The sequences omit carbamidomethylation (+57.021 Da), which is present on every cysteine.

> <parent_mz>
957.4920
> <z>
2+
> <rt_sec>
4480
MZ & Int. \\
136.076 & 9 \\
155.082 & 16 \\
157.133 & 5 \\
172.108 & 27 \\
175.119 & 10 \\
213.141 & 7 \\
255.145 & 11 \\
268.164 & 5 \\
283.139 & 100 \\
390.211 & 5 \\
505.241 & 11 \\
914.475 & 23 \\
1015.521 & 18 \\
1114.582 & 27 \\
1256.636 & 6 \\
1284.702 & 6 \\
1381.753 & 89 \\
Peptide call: SYPGQPGIVTPAQIDGWK (90%)
Elemental formula: C88H132N22O26 | Monoisotopic mass: 1912.9683 Da | Error: +0.6 ppm | Bond coverage: 7 of 17
Fragment ions:
imm(Y): 136.076
PG internal: 155.082
PGI internal: 268.164
PGQ internal: 283.139
y3: 390.211
y4: 505.241
y8: 914.475
y9: 1015.521
y10: 1114.582
y12: 1284.702
y13: 1381.753

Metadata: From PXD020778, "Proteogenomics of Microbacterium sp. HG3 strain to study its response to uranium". The sample originates from Microbacterium sp. Sample details: strain: HG3. Protein cleavage by trypsin. Instrument for these spectra: Q Exactive HF.